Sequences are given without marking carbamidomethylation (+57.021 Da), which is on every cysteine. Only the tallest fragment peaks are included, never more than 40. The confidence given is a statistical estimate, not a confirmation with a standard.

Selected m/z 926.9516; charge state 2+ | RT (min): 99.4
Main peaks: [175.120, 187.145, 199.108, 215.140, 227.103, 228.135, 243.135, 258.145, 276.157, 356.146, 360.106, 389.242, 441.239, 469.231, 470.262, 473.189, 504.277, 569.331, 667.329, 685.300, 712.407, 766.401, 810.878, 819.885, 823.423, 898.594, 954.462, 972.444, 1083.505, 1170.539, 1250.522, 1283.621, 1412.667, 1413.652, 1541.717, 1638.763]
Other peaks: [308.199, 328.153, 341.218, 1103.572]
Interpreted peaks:
  276.157 y2
  389.242 y3
  667.329 y5
  766.401 y6
  823.423 y7
  954.462 y8
  1083.505 y9
  1170.539 y10
  1283.621 y11
  1412.667 y12
  1541.717 y13
  1638.763 y14
  819.885 y14 2+
  215.140 b2
  441.239 b4
  258.145 y2-H2O
  810.878 y14-H2O 2+
  187.145 a2
  199.108 int(TP)
  227.103 int(PE)
  243.135 int(EL)
  328.153 int(TPE)
  356.146 int(PEE)
  469.231 int(PEEL)
Suggested sequence: LTPEELSEMGVYDIEK, probability 0.99
PTMs: none
Elemental formula: C81H129N17O30S
Monoisotopic mass: 1851.8812 Da
Share of listed intensity explained: 76%
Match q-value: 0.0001
Order taken from the database: L1-T2, Y12-D13, E15-K16

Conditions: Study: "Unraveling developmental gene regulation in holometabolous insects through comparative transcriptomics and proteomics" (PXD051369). The material is from Bombyx mori. Conditions of this sample: material: whole animal; time: pupa, day 3 post-pupation; stage: pupa. Protease for the digest: trypsin. Instrument = Orbitrap Exploris 480; fragmentation = HCD.